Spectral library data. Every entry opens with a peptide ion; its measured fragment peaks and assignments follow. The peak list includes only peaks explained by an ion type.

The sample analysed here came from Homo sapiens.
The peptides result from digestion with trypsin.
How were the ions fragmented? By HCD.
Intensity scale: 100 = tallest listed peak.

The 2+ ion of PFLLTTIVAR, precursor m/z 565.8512
120.08	7	imm F
175.12	10	y1
199.18	1	internal LL-CO
217.13	91	a2
227.18	3	internal LL
233.17	5	internal FL-CO
245.13	99	b2
246.16	4	y2
261.16	4	internal FL
316.19	1	internal LTT
345.23	5	y3
358.21	52	b3
434.78	1	y8-H2O++
443.30	5	a4
458.31	6	y4
471.30	6	b4
554.33	3	b5-H2O
556.85	1	precursor-H2O++
559.36	25	y5
572.35	1	b5
660.40	85	y6
755.48	3	y7-H2O
773.49	85	y7
868.57	4	y8-H2O
886.57	100	y8
1015.63	2	y9-H2O
1033.64	36	y9
Est. probability: 99%

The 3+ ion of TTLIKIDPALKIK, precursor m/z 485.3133
129.10	100	y1-H2O
130.09	51	y1-NH3
141.10	9	internal PA-CO
147.11	7	y1
169.10	8	internal PA
175.11	35	a2
203.10	23	b2
242.18	30	y2-H2O
260.19	11	y2
298.17	12	b3-H2O
335.23	36	y6++
357.21	20	internal KID
388.29	7	y3
470.29	10	internal IKID
501.37	24	y4
513.34	9	y9++
523.35	9	internal PALKI
569.88	6	y10++
572.41	19	y5
669.46	74	y6
676.94	7	y12++
784.49	20	y7
785.48	22	b7
897.57	23	y8
1025.67	7	y9
Est. probability: 99%